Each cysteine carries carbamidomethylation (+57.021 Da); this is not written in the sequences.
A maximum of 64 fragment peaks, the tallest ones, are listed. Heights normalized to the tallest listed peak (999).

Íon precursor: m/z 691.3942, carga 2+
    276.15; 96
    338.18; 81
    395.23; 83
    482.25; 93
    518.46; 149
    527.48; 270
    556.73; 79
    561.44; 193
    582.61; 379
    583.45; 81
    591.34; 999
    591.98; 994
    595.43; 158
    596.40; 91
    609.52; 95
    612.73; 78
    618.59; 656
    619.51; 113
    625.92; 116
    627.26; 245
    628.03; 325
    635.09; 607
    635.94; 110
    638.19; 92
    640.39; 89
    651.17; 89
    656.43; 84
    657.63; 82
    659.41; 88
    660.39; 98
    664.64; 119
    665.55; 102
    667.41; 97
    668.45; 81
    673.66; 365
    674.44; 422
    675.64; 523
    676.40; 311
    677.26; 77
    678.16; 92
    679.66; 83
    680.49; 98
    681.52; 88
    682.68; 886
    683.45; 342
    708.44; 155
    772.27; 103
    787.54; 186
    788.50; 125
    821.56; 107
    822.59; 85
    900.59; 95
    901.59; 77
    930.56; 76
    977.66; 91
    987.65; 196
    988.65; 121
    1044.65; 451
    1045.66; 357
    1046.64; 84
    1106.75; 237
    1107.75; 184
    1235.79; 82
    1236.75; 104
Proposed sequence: ISHGSLILREEK [confident]
Mods: none; Precursor error: +1.0 ppm; Matched intensity: 50%; Bonds covered: 11 of 11; Source protein: Proton pump-interactor 1 (CHLRE_03g194350v5, A0A2K3DYI3); Location: 179-190; Precursor neutral mass: 1380.774 Da; Residues the ladder does not order: none
Fragment ions: {"591.34": "y10^2", "682.68": "prec-H2O^2", "618.59": "b11^2", "635.09": "y11^2", "1044.65": "y9", "674.44": "y5", "1045.66": "y9 isotope", "1106.75": "b10", "987.65": "y8", "561.44": "y4", "787.54": "y6", "1107.75": "b10 isotope", "595.43": "b6", "708.44": "b7", "988.65": "y8 isotope", "821.56": "b8", "680.49": "a7", "276.15": "y2", "900.59": "y7", "482.25": "b5", "977.66": "b9", "656.43": "y5-H2O", "395.23": "b4", "1235.79": "b11", "338.18": "b3"}

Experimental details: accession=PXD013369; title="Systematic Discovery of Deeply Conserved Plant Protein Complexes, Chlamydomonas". The sample comes from Chlamydomonas reinhardtii. The digestion used trypsin. The fragment scans are low resolution (about ±0.5 m/z).